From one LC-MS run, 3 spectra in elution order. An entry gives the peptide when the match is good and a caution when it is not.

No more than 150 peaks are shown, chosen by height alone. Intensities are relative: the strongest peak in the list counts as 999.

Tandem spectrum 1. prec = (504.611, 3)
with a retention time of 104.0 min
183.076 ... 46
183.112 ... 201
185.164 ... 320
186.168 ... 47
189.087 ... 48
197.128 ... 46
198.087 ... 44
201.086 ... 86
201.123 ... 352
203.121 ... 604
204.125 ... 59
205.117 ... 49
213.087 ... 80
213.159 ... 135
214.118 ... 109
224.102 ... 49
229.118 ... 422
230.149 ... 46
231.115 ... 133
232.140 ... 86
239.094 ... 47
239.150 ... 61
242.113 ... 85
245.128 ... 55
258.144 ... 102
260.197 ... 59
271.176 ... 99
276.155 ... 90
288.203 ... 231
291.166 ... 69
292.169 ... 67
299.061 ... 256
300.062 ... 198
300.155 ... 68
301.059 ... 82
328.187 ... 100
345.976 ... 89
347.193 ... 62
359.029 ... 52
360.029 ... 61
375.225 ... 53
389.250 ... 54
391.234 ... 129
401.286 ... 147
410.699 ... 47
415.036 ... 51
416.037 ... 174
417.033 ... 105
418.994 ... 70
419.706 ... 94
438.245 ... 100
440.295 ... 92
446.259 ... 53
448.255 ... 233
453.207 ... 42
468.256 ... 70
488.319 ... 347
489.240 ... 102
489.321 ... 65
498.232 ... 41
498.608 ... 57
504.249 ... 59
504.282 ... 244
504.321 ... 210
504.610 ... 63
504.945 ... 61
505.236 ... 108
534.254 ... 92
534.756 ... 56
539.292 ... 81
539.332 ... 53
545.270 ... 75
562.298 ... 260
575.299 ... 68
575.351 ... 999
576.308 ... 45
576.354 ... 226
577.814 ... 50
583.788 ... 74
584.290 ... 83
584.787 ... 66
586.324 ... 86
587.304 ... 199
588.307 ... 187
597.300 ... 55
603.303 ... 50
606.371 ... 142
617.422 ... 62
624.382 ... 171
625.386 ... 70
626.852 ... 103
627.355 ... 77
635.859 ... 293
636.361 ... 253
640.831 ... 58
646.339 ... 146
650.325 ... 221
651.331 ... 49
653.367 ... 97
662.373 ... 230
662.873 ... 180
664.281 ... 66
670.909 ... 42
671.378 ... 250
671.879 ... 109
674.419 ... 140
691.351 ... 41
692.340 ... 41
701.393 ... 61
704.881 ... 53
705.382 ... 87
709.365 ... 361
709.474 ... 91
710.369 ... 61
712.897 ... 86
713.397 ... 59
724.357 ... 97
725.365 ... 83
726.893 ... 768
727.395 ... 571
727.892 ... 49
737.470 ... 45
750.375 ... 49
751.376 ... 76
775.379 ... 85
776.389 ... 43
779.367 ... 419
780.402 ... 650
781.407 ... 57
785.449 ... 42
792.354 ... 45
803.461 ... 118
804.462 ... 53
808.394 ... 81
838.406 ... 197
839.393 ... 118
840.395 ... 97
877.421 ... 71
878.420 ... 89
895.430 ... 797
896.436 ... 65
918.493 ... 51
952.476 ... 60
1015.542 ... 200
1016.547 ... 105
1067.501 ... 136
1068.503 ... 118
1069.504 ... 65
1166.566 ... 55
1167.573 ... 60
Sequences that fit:
* ST[Dehydrated]AVRPDEVSSILR - 0.80
* S[Dehydrated]TAVRPDEVSSILR - 0.05
Fragment assignments for the first candidate:
ion	m/z
y2 +LR	288.20
y3 +I	401.29
y4 +S	488.32
y5 +S	575.35
y6 +V	674.42
y7 +E	803.46
y8 +D	918.49
y9 +P	1015.54
y10++ +R	586.32
y11++ +V	635.86
y12++ +A	671.38
y13++ +T[Dehydrated]	712.90
b3 +ST[Dehydrated]A	242.11
b7	709.37
b8 +E	838.41
b8++	419.71
y2-NH3	271.18
y7-H2O	785.45
y10-NH3++	577.81
y11-H2O++	626.85
y12-H2O++	662.37
b3-H2O	224.10
b7-H2O	691.35
b7-NH3	692.34
b8-H2O++	410.70
a3	214.12
prec-H2O+++	498.61
prec+++	504.61
int(VRPD)	468.26
int(RPDE)	498.23
y4 iso1	489.32
prec+++ iso1	504.95
y5 iso1	576.35
y11-H2O++ iso1	627.36
y11++ iso1	636.36
y12-H2O++ iso1	662.87
y12++ iso1	671.88
b7 iso1	710.37
y13++ iso1	713.40
y7 iso1	804.46
y9 iso1	1016.55

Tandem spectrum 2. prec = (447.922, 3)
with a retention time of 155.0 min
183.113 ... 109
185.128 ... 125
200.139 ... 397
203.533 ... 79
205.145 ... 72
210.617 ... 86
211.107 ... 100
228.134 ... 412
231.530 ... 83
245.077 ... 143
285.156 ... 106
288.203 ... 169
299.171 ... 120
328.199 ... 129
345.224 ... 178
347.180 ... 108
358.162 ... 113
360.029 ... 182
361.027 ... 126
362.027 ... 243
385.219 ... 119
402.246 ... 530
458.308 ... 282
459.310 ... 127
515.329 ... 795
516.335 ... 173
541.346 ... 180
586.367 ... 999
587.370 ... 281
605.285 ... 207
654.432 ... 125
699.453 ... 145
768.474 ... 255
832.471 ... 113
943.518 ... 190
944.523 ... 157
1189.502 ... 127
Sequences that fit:
* GLNLDEIALNLR via the M+1 peak - 0.99
Modifications: none
Formula: C58H101N17O19
Calculated mass: 1339.7460 Da
Residues the ladder does not order: G1-N3, D5-E6, L11-R12
Fragment assignments:
ion	m/z
y2 +LR	288.20
y3 +N	402.25
y4 +L	515.33
y5 +A	586.37
y6 +I	699.45
y8 +DE	943.52
b3 +GLN	285.16
y3-NH3	385.22
int(IA)	185.13
int(LN-CO)	200.14
int(LN)	228.13
int(DE)	245.08
int(ALN)	299.17
int(LDE)	358.16
y4 iso1	516.34
y5 iso1	587.37
y8 iso1	944.52

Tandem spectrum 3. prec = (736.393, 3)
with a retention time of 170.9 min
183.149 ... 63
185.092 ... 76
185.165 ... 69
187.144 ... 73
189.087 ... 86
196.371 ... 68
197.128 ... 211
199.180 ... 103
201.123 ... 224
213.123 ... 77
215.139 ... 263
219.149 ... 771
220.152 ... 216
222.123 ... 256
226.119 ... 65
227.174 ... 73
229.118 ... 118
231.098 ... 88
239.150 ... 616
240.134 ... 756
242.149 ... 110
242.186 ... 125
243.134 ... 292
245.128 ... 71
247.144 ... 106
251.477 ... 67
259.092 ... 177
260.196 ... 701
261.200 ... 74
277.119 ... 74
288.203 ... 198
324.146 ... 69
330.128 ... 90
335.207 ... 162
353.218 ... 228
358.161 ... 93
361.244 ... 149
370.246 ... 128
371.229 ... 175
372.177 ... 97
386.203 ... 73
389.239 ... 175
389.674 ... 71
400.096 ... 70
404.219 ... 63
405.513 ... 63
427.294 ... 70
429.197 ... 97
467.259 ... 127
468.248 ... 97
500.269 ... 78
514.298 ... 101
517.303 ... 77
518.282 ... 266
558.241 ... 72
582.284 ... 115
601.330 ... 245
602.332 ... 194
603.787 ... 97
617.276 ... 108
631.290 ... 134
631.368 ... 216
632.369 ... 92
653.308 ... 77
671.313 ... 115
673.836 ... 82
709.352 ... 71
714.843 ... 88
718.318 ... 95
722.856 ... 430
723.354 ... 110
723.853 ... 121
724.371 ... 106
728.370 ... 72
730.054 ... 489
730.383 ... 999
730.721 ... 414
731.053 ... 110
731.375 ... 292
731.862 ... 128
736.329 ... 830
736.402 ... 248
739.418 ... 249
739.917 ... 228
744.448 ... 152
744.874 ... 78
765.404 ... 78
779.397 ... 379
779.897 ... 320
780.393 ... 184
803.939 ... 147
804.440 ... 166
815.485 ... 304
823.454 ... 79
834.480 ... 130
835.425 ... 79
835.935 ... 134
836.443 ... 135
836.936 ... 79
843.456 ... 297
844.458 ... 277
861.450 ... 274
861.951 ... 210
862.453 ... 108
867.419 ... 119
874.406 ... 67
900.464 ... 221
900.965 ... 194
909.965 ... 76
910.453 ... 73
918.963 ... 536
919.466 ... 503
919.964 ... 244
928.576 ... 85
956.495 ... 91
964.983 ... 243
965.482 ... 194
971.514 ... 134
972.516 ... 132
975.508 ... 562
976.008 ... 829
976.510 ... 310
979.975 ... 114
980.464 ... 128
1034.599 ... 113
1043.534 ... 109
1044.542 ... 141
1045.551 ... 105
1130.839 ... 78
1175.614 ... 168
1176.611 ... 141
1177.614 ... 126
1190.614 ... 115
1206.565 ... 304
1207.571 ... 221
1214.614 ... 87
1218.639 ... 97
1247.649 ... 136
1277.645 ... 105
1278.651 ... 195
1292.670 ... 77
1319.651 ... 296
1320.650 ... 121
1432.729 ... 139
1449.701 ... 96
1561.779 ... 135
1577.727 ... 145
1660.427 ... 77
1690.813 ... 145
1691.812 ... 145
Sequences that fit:
* QKIDDEYRETLALIEELK via the M+1 peak - 0.99
Modifications: none
Formula: C97H160N24O34
Calculated mass: 2205.1529 Da
Residues the ladder does not order: Q1-K2, Y7-T10, L17-K18
Fragment assignments:
ion	m/z
y2 +LK	260.20
y3 +E	389.24
y4 +E	518.28
y5 +I	631.37
y6 +L	744.45
y7 +A	815.49
y8 +L	928.58
y12++	739.42
y13++ +E	803.94
y14++ +D	861.45
y15++ +D	918.96
y16++ +I	975.51
b3 +QKI	370.25
b12++	731.86
y2-H2O	242.19
y3-H2O	371.23
y4-H2O	500.27
y15-H2O++	909.97
y15-NH3++	910.45
b2-H2O	239.15
b2-NH3	240.13
b3-NH3	353.22
b4-H2O	467.26
b4-NH3	468.25
b5-H2O	582.28
b10-NH3++	631.29
b12-H2O++	722.86
b13-H2O++	779.40
b14-H2O++	835.94
b15-H2O++	900.46
b16-H2O++	964.98
prec-H2O+++	730.05
prec-NH3+++	730.38
int(TL-CO)	187.14
int(TL-H2O)	197.13
int(LI-CO)	199.18
int(ID-CO)	201.12
int(TL)	215.14
int(LI)	227.17
int(ID)	229.12
int(ET)	231.10
int(IE)	243.13
int(EE)	259.09
int(IEE)	372.18
y2 iso1	261.20
y5 iso1	632.37
b12-H2O++ iso1	723.35
b12-H2O++ iso2	723.85
prec-NH3+++ iso1	730.72
prec-NH3+++ iso2	731.05
y12++ iso1	739.92
b13-H2O++ iso1	779.90
b13-H2O++ iso2	780.39
y13++ iso1	804.44
b14-H2O++ iso1	836.44
y14++ iso1	861.95
y14++ iso2	862.45
b15-H2O++ iso1	900.97
y15++ iso1	919.47
y15++ iso2	919.96
b16-H2O++ iso1	965.48
y16++ iso1	976.01
y16++ iso2	976.51

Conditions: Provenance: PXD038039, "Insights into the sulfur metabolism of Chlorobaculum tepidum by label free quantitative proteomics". Taxonomy: Chlorobaculum tepidum TLS. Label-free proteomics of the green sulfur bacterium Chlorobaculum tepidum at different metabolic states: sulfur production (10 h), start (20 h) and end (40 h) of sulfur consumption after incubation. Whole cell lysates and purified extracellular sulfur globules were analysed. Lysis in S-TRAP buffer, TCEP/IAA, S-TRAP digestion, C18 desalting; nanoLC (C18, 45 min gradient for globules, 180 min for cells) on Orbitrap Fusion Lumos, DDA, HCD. The sample: material: whole cell lysate; time: 40 hours post incubation. Protein cleavage by trypsin. Fragmentation method: HCD.